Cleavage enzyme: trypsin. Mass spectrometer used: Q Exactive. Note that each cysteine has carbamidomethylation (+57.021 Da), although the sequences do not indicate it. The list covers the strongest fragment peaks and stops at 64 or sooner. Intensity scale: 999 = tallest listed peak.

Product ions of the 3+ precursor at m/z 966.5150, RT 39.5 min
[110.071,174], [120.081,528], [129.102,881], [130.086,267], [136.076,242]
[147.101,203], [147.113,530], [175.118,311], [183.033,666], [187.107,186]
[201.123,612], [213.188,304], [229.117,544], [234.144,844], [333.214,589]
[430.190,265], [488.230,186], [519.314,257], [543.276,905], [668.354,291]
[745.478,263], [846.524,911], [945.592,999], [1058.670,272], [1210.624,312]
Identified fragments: y1 at 147.113, y2 at 234.144, y3 at 333.214, y5 at 519.314, y7 at 745.478, y8 at 846.524, y9 at 945.592, b2 at 229.117, b4 at 430.190, b5 at 543.276, y1-H2O at 129.102, y1-NH3 at 130.086, a2 at 201.123, internal SV at 187.107, imm. H at 110.071
Ranking:
- DLSNLVKPEDIITTEHM(ox)VTLLSVVSK	80%
- DLSNLVKP(ox)EDIITTEHMVTLLSVVSK	5%